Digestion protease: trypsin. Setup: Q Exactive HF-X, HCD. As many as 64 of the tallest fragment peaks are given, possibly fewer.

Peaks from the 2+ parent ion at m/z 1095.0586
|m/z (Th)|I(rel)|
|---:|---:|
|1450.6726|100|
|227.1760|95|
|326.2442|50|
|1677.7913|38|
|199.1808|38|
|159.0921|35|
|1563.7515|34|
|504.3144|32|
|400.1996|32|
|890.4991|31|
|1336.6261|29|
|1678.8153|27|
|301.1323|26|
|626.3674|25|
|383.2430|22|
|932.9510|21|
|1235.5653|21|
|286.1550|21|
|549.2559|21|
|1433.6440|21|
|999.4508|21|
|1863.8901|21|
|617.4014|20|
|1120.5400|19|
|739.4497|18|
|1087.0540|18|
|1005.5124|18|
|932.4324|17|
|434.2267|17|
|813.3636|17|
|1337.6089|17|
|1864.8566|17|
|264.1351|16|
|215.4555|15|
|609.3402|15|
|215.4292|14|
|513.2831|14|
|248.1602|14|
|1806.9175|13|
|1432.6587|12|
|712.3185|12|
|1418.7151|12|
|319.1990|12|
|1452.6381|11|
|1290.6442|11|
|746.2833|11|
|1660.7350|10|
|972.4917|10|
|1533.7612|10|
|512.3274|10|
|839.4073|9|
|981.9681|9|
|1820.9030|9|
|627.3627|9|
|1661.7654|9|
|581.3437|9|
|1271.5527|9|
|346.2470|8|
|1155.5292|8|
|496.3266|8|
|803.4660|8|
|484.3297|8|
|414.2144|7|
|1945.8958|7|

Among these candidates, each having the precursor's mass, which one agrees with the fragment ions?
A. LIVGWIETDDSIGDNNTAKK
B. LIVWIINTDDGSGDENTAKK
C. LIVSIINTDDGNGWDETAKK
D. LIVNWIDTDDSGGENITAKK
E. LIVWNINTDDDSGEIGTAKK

Candidate E, LIVWNINTDDDSGEIGTAKK. b and y ions that find a matching peak: 6 for A, 9 for B, 6 for C, 11 for D and 21 for E.

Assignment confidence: 0.99
Assigned peaks: imm(W) 159.0921; a2 199.1808; b2 227.1760; VW internal 286.1550; WN internal 301.1323; b3 326.2442; y3 346.2470; VWN internal 400.1996; WNI internal 414.2144; a4 484.3297; y5 504.3144; b4 512.3274; IVWN internal 513.2831; b5-NH3 609.3402; y6 617.4014; b5 626.3674; b6 739.4497; y8 803.4660; y16²⁺ 839.4073; y9 890.4991; y17²⁺ 932.4324; y18²⁺ 981.9681; y10 1005.5124; y11 1120.5400; y12 1235.5653; y13 1336.6261; y14-H2O 1432.6587; y14-NH3 1433.6440; y14 1450.6726; y15 1563.7515; y16 1677.7913; y17 1863.8901; y18-NH3 1945.8958